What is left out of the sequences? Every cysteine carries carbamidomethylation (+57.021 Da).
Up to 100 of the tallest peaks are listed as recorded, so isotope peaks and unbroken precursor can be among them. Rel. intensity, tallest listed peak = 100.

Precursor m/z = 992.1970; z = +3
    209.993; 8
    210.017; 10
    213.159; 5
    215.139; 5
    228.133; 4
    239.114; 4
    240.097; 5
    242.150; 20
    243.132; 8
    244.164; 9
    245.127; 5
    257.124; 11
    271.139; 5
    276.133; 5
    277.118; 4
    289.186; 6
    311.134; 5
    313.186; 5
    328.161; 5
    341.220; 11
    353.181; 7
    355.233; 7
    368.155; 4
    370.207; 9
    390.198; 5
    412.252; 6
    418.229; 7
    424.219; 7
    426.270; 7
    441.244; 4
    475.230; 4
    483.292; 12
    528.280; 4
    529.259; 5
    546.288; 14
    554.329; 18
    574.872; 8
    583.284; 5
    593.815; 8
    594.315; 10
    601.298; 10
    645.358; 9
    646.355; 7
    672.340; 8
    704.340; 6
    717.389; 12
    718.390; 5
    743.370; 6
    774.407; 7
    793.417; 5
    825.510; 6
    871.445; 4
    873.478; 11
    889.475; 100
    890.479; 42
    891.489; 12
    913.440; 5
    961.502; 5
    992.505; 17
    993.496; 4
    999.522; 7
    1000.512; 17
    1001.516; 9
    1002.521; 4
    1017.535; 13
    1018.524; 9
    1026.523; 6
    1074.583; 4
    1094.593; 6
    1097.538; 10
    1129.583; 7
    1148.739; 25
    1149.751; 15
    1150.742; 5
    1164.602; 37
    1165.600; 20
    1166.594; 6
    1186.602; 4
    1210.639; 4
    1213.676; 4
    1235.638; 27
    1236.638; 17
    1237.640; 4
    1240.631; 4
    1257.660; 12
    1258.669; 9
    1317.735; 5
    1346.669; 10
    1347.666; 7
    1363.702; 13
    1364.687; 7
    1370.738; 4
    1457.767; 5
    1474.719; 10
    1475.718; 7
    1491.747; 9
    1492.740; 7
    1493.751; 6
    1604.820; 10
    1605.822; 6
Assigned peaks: 289.186 (y3 +AAK), 418.229 (y4 +E), 546.288 (y5 +Q), 645.358 (y6 +V), 889.475 (y8 +PF), 1017.535 (y9 +Q), 1164.602 (y10 +F), 1235.638 (y11 +A), 1363.702 (y12 +Q), 1491.747 (y13 +Q), 1604.820 (y14 +L), 213.159 (b2 +VL), 341.220 (b3 +Q), 412.252 (b4 +A), 483.292 (b5 +A), 554.329 (b6 +A), 717.389 (b7 +Y), 774.407 (b8 +G), 873.478 (b9 +V), 1129.583 (b11 +QQ), 1186.602 (b12 +G), 1257.660 (b13 +A), 1370.738 (b14 +L), 528.280 (y5-H2O), 529.259 (y5-NH3), 999.522 (y9-H2O), 1000.512 (y9-NH3), 1346.669 (y12-NH3), 1474.719 (y13-NH3), 1240.631 (b13-NH3), 228.133 (VQ internal), 242.150 (LQ internal), 245.127 (PF internal), 257.124 (QQ internal), 271.139 (QAA internal), 276.133 (FQ internal), 313.186 (LQA internal), 328.161 (QQA internal), 355.233 (LLQ internal), 370.207 (LQQ internal), 426.270 (ALLQ internal), 441.244 (LQQA internal), 475.230 (QQAF internal), 601.298 (PFVQE internal), 646.355 (y6 iso1), 718.390 (b7 iso1), 890.479 (y8 iso1), 891.489 (y8 iso2), 1001.516 (y9-NH3 iso1), 1002.521 (y9-NH3 iso2), 1165.600 (y10 iso1), 1166.594 (y10 iso2), 1236.638 (y11 iso1), 1237.640 (y11 iso2), 1258.669 (b13 iso1), 1347.666 (y12-NH3 iso1), 1475.718 (y13-NH3 iso1), 1492.740 (y13 iso1), 1493.751 (y13 iso2), 1605.822 (y14 iso1)
Candidate: VLQAAAYGVQQGALLQQAFQPFVQEAAK (prob. 0.99)
Chemical formula: C136H212N36O39
Precursor mass error: -0.7 ppm
Share of listed intensity explained: 71%
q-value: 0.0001
Protein: HEAT repeat-containing protein (TGGT1_229180, S7V226)
Species: Toxoplasma gondii
Order not shown by the fragments: V1-L2, P21-F22, A26-K28

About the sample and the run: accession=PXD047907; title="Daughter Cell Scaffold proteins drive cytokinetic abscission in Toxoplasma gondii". The biological source of the sample is Toxoplasma gondii GT1. Conditions of this sample: material: tachyzoites. Peptides were produced with trypsin as the protease. The instrument used was Q Exactive.